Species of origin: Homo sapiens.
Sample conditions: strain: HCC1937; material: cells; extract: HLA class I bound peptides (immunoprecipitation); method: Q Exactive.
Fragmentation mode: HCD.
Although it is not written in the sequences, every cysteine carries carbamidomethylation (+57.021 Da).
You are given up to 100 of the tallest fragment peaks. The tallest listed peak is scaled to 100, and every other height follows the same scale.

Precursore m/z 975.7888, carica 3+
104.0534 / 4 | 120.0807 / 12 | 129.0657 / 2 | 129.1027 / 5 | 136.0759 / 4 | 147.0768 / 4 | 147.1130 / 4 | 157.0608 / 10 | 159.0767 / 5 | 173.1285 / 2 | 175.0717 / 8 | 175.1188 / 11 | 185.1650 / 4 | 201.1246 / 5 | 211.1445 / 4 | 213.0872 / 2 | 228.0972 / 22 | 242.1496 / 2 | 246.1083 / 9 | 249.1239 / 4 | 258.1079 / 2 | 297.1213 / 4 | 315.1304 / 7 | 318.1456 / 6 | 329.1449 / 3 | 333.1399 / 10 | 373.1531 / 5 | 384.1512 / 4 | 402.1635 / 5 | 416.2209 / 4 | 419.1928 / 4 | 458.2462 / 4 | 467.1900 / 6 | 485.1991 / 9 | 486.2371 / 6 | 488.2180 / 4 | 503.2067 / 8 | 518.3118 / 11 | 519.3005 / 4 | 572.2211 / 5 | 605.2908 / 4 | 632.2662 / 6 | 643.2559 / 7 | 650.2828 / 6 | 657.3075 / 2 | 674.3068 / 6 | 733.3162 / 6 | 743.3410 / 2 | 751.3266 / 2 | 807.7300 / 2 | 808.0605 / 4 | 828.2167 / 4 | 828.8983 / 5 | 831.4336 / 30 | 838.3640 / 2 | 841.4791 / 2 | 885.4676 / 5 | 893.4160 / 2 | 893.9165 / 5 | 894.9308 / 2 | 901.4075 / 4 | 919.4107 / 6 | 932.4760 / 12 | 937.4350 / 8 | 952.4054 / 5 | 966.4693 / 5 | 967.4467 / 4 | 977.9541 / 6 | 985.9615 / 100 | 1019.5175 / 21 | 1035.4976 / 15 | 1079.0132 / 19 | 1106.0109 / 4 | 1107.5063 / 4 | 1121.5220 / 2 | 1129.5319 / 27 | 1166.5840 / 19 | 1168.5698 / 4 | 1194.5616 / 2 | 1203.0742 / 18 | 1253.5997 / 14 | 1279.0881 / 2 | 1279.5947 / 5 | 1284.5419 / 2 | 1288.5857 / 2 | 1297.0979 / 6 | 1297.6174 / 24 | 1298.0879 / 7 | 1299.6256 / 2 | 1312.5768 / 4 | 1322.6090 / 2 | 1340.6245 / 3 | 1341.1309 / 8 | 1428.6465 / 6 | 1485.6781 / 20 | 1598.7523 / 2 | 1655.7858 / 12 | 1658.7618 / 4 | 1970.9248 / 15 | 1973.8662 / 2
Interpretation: SSASSTFTSVPSMGIGMMFSTPTDNTKR
ID confidence: 99%
Runners-up: none
Calculated mass: 2924.3354 Da; Mass error: +3.1 ppm; Backbone bonds with an ion: 22 of 27; Order not fixed by the main ion series: P22-D24, N25-K27
Identified fragments: {"y1": 175.1188, "y4": 518.3118, "y7": 831.4336, "y7 2+": 416.2209, "y8": 932.4760, "y9": 1019.5175, "y10": 1166.5840, "y11": 1297.6174, "y12": 1428.6465, "y13": 1485.6781, "y13 2+": 743.3410, "y14": 1598.7523, "y15": 1655.7858, "y16 2+": 893.9165, "y17 2+": 937.4350, "y18": 1970.9248, "y18 2+": 985.9615, "y19 2+": 1035.4976, "y20 2+": 1079.0132, "y21 2+": 1129.5319, "y22 2+": 1203.0742, "y23 2+": 1253.5997, "y24 2+": 1297.0979, "y25 2+": 1340.6245, "b2": 175.0717, "b3": 246.1083, "b4": 333.1399, "y11-H2O": 1279.5947, "y22-NH3 2+": 1194.5616, "y24-NH3 2+": 1288.5857, "b2-H2O": 157.0608, "b3-H2O": 228.0972, "b4-H2O": 315.1304, "b5-H2O": 402.1635, "b6-H2O": 503.2067, "b7-H2O": 650.2828, "b8-H2O": 751.3266, "b9-H2O": 838.3640, "b12-H2O": 1121.5220, "a2": 147.0768, "int(SA)": 159.0767, "int(TF)": 249.1239, "int(PSMG)": 373.1531, "int(PSMGI)": 486.2371, "imm(M)": 104.0534, "imm(F)": 120.0807, "y25 2+ 13C": 1341.1309}